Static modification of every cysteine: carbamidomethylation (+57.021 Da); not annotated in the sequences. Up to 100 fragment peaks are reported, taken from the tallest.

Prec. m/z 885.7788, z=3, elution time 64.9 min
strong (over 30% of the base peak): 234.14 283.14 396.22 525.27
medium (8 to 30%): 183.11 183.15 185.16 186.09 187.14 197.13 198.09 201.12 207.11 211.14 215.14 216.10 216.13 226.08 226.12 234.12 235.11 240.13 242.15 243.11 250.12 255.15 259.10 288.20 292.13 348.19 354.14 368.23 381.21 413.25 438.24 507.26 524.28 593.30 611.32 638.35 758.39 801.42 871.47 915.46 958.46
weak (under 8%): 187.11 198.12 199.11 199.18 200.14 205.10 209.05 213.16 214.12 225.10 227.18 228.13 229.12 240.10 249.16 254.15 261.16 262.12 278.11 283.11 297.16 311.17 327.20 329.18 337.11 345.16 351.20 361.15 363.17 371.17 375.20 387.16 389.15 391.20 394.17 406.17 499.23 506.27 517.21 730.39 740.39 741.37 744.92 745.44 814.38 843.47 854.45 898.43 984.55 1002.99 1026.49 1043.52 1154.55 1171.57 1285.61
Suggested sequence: PGQLQSFLLSGNQNQQNYLSGFSK [almost certain]
PTMs: none
Chemical formula: C117H179N33O38
Error: +2.1 ppm
Share of listed intensity explained: 70%
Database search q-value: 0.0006
Measured neutral mass: 2654.315 Da
Marked peaks:
y2 234.14
y3 381.21
y4 438.24
y5 525.27
y6 638.35
y7 801.42
y8 915.46
y9 1043.52
y10 1171.57
y11 1285.61
b3 283.14
b4 396.22
b5 524.28
b6 611.32
b7 758.39
b8 871.47
b9 984.55
y2-H2O 216.13
y8-NH3 898.43
y9-NH3 1026.49
y10-NH3 1154.55
b5-H2O 506.27
b5-NH3 507.26
b6-H2O 593.30
b7-NH3 741.37
b8-NH3 854.45
a3 255.15
a4 368.23
a7 730.39
a8 843.47
int. LS-H2O 183.11
int. GQ 186.09
int. QS-H2O 198.09
int. LL-CO 199.18
int. LS 201.12
int. GF 205.10
int. SF-CO 207.11
int. QS 216.10
int. LL 227.18
int. SF 235.11
int. QL 242.15
int. NQ 243.11
int. NY-CO 250.12
int. SGN 259.10
int. FL 261.16
int. NY 278.11
int. SGF 292.13
int. LQS-H2O 311.17
int. LQS 329.18
int. QSF-H2O 345.16
int. SFL 348.19
int. QSF 363.17
int. QNQ 371.17
int. SGNQ 387.16
int. NYL 391.20
int. QNY 406.17
int. QNQQ 499.23

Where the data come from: Proteolysis: trypsin. Fragmentation used: HCD.